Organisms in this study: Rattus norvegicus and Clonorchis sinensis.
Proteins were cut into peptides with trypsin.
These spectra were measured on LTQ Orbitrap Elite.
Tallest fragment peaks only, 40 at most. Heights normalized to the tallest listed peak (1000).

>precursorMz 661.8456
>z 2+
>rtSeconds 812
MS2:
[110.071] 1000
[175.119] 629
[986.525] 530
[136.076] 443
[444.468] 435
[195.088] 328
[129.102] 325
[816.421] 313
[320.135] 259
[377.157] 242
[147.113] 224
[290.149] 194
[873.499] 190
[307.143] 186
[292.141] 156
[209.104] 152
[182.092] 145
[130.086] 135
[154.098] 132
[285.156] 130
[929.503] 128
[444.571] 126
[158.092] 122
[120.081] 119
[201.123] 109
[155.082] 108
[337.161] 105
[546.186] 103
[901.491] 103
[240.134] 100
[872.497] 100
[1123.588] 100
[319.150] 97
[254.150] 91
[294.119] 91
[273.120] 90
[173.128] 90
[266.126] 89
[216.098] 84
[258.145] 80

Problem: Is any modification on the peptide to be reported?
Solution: No modifications to list.

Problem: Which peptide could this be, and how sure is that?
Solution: QAHGIGNILEDR
Estimated probability: 99%

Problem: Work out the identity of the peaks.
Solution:
110.071: immonium H
175.119: y1+
986.525: y9+
195.088: int(HG)
816.421: y7+
320.135: b3-NH3+
377.157: b4-NH3+
290.149: y2+
209.104: int(AH)
182.092: b2-H2O+
285.156: int(IGN)
929.503: y8+
158.092: y1-NH3+
337.161: b3+
1123.588: y10+
319.150: b3-H2O+
273.120: y2-NH3+
266.126: int(AHG)

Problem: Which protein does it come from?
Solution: Uncharacterized protein (CSKR_112396, A0A8T1M4H8, Clonorchis sinensis), residues 69 to 80.

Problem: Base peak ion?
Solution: m/z 110.071 is assigned as immonium H, that is, the immonium ion of histidine.